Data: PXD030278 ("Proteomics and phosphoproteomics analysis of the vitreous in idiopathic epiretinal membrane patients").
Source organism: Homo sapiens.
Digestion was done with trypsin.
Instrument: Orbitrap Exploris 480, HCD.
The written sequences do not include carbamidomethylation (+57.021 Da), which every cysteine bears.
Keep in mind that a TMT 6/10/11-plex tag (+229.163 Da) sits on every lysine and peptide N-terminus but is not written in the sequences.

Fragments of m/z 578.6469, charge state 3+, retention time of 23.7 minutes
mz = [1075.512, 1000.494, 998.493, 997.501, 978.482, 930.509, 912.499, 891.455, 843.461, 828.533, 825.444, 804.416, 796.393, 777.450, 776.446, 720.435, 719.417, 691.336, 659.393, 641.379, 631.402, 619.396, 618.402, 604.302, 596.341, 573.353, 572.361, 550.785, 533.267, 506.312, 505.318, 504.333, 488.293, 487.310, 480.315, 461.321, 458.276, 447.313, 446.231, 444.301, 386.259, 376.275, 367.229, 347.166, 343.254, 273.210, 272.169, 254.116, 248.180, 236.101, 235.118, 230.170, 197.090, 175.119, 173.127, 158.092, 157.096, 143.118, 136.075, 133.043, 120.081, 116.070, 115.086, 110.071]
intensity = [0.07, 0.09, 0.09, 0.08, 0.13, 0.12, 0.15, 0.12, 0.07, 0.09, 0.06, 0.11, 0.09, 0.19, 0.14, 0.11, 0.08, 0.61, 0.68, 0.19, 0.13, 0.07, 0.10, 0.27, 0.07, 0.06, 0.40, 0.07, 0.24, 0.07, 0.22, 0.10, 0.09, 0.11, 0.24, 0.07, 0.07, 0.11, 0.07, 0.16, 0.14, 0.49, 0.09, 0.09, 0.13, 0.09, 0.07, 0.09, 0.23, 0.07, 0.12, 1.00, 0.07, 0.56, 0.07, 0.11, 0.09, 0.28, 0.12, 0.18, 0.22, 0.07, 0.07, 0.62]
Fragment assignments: 158.092 [y1-17]; 175.119 [y1]; 230.170 [whole tag]; 343.254 [b1]; 347.166 [y3]; 444.301 [b2]; 446.231 [y4]; 533.267 [y5]; 572.361 [b3]; 604.302 [y6]; 641.379 [b4-18]; 659.393 [b4]; 691.336 [y7]; 804.416 [y8]; 891.455 [y9]; 912.499 [b7-18]; 930.509 [b7]; 978.482 [y10]
Rank 1: LTQSPSSLSASVGDR
Assignment confidence: almost certain, 99%
Other contenders: none
PTMs: only the fixed ones | Molecular formula: C69[13C]4H125N20[15N]O27 | Monoisotopic mass: 1732.9158 Da | Bonds covered: 13 of 14 | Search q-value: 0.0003 | Cleavage: one end was not made by the enzyme